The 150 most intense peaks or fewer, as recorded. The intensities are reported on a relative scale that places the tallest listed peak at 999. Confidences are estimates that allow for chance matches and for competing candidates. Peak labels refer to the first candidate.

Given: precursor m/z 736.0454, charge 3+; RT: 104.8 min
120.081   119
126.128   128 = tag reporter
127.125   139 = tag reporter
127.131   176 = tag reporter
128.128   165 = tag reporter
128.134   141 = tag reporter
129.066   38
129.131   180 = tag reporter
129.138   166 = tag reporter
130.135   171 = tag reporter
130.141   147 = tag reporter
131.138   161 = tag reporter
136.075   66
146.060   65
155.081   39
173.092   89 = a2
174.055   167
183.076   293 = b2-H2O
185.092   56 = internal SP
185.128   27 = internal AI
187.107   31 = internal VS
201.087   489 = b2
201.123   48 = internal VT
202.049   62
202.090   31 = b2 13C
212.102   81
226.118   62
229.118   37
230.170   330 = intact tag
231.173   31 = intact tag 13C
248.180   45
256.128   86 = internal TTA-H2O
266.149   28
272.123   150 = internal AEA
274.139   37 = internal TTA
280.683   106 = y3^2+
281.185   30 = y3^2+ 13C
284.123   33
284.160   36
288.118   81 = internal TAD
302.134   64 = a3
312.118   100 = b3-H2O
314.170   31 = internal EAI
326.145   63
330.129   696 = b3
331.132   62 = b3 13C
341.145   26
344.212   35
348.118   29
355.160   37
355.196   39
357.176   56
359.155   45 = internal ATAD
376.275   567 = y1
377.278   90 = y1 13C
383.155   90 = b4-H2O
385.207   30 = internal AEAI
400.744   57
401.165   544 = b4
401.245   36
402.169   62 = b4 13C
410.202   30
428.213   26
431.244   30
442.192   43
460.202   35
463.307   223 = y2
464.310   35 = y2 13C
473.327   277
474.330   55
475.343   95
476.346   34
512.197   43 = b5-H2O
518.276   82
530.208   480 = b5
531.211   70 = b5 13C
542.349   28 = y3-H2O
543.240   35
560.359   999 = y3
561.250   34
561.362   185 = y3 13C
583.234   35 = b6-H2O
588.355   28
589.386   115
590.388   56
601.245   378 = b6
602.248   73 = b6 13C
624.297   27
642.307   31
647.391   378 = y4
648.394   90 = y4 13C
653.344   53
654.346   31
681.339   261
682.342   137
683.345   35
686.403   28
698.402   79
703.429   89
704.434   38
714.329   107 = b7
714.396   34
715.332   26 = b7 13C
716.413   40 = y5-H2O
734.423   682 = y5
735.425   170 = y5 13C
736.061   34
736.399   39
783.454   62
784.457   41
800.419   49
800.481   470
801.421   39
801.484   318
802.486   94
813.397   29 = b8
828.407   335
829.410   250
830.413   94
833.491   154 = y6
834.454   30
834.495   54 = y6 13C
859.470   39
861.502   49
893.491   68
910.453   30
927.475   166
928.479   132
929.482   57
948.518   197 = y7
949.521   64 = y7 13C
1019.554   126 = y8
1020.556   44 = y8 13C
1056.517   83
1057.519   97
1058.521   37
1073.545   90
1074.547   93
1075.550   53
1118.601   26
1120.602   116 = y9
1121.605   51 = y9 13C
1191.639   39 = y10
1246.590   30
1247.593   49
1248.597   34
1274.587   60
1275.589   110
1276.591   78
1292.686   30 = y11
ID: [Acetyl]-SAEAEAIVTTATADVSSPSK[TMT6plex] (99%)
Molecular formula: C90[13C]4H157N22[15N]O37
Calculated monoisotopic mass: 2205.1215 Da
Precursor error: -3.2 ppm
Intensity explained: 63%
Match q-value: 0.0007
Residues whose order the peaks leave open: S1-A2

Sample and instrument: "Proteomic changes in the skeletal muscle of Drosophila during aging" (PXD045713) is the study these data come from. Sample source (organism): Drosophila melanogaster. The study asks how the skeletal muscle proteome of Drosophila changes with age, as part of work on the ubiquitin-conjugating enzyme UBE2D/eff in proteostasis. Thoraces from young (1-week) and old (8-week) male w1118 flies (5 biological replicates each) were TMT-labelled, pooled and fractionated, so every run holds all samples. The sample: run type: fraction series; strain: w1118; material: thorax (skeletal muscle), male; mixed conditions: age 1 week and 8 weeks; fraction: 2. The protease here was trypsin. The instrument was Orbitrap Fusion, and the fragmentation method was HCD.